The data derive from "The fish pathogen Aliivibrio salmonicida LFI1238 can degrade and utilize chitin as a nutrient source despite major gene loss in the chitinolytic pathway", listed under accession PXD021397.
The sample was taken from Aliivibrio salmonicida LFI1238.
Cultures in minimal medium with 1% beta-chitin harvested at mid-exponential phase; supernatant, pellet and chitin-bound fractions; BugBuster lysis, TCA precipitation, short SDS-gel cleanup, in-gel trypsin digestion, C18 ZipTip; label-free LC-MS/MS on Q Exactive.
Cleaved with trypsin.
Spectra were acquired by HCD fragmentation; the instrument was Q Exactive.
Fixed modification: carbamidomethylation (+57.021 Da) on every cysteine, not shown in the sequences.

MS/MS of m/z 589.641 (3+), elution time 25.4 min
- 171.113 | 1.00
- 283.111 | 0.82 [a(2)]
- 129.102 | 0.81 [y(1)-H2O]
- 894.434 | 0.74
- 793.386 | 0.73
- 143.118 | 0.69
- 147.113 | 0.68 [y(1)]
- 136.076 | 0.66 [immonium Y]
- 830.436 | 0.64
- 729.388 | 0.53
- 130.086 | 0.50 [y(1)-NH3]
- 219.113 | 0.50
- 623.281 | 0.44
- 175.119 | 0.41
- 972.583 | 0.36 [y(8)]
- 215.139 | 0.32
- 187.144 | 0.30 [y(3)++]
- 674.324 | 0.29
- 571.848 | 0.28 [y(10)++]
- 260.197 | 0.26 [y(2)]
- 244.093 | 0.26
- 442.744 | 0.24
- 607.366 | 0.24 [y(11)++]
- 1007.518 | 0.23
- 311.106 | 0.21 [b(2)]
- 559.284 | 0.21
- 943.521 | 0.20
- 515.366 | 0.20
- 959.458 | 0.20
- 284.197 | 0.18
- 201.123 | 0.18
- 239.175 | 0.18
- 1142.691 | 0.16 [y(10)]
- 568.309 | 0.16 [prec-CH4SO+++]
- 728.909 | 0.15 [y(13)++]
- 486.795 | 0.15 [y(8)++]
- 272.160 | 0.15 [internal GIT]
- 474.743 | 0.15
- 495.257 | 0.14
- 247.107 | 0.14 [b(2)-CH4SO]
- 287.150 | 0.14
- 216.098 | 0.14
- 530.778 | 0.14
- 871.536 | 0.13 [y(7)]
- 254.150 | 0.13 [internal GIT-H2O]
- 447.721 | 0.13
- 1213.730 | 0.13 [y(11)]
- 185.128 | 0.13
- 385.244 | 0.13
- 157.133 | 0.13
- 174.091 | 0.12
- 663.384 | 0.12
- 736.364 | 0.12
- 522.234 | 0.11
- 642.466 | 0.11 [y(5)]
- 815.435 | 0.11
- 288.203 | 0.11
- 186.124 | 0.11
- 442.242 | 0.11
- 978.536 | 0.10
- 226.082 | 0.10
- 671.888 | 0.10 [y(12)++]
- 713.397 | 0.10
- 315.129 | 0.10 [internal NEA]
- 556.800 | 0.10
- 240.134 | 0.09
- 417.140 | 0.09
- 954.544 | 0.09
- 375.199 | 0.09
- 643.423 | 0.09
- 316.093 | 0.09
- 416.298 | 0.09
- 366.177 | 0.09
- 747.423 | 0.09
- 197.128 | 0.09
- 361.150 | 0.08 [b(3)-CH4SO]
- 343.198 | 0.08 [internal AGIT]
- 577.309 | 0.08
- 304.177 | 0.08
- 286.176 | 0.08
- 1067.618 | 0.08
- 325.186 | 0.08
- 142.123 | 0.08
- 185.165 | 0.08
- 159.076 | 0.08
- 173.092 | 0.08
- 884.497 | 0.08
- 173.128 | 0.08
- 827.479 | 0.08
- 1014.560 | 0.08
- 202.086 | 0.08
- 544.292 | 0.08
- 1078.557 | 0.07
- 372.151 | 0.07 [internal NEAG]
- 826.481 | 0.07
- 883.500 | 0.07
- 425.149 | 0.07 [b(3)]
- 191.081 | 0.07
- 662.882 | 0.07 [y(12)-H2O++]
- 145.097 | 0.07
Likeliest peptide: M(ox)YNEAGITNDRILIK (prob. 0.99)
Modifications: oxidation on M1
Calculated mass: 1765.9033 Da
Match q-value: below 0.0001
From protein: Transaldolase (tal, B6ERE2)
Species: Aliivibrio salmonicida
Precursor neutral mass: 1765.901 Da
Residues whose order the peaks leave open: M1-Y2, G6-I7, N9-D10, R11-I12